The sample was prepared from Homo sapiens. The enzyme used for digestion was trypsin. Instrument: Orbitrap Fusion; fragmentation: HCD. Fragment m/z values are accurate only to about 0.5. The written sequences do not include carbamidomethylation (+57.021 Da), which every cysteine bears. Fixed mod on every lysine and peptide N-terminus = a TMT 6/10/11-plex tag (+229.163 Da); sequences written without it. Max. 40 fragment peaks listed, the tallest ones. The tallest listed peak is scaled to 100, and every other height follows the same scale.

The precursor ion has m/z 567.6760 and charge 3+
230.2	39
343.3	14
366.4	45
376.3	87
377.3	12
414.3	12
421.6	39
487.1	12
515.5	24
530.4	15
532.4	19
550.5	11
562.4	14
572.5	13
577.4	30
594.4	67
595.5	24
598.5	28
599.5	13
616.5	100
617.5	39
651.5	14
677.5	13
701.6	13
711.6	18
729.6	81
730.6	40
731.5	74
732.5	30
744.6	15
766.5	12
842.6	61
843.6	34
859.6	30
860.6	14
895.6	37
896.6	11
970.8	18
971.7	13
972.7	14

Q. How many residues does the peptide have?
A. 11 amino acid residues.

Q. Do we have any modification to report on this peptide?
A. Yes. Present: oxidation on M8.

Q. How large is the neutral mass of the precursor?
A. Mass (neutral) 1700.006 Da, computed as (m/z − 1.00728) × 3.

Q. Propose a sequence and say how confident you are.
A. LSSLVIQM(ox)AHK
Match probability: 0.95

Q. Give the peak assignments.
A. 343.3 = b1, 366.4 = y4++, 376.3 = y1, 377.3 = y1 M+1, 487.1 = y6++, 550.5 = b8-H2O++, 711.6 = b5-H2O, 729.6 = b5, 730.6 = b5 M+1, 731.5 = y4, 732.5 = y4 M+1, 842.6 = b6, 843.6 = b6 M+1, 859.6 = y5, 860.6 = y5 M+1, 970.8 = b7, 971.7 = b7 M+1, 972.7 = y6

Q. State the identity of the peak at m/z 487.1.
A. mz=487.1; ion=y6++; description=the last 6 residues (IQMAHK), charge 2+

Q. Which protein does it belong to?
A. A-kinase anchor protein 4 (AKAP4, Q5JQC9), residues 224 to 234.

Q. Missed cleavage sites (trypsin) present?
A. No site was missed.

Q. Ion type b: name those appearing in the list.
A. b1, b5, b6 and b7.